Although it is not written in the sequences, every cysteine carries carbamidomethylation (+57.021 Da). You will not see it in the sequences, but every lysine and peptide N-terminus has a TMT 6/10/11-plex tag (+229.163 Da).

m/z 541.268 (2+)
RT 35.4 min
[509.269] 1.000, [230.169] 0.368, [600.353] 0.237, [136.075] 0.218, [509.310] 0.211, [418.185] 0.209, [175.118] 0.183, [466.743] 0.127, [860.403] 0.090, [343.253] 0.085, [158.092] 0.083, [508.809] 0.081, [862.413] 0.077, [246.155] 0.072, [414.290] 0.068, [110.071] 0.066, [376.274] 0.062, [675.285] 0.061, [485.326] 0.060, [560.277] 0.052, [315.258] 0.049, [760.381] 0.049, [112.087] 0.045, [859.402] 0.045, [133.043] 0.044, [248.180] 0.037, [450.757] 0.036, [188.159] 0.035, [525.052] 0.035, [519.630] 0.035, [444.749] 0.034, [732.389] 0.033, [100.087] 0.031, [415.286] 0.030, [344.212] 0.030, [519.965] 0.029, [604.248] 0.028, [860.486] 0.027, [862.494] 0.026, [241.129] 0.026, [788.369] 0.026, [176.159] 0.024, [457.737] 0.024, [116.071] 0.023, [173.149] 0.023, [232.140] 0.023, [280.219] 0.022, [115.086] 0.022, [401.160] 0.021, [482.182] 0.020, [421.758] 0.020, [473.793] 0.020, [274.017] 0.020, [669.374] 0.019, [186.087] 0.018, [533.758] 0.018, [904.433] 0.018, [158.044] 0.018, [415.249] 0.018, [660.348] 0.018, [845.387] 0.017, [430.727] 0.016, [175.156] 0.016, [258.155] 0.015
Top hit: LAADCM(+15.99)R
Reliability: 98%
Mods: oxidation on M6
Formula: C40[13C]4H77N12[15N]O14S2
Calculated mass: 1080.5259 Da
Backbone bonds with an ion: 6 of 6
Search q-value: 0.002
Protein's organism: Mus musculus
Measured neutral mass: 1080.521 Da
Stretches of unproven order: none
Explained peaks: imm(R-NH3) at 112.087 | imm(C(cam)) at 133.043 | y1-NH3+ at 158.092 | y1+ at 175.118 | intact tag at 230.169 | y2-CH4SO+ at 258.155 | a1+ at 315.258 | b1+ at 343.253 | b2+ at 414.290 | y3-CH4SO+ at 418.185 | y3+ at 482.182 | b3+ at 485.326 | prec-CH4SO++ at 509.269 | b4+ at 600.353 | y5-CH4SO+ at 604.248 | y6-CH4SO+ at 675.285 | a5+ at 732.389 | b5+ at 760.381

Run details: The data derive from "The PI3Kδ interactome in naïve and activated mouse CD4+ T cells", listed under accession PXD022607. Source species: Mus musculus. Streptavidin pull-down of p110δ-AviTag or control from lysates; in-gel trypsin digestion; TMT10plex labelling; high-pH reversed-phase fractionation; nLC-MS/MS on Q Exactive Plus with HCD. The proteins underwent trypsin digestion. MS2 spectra: HCD, acquired on Q Exactive Plus.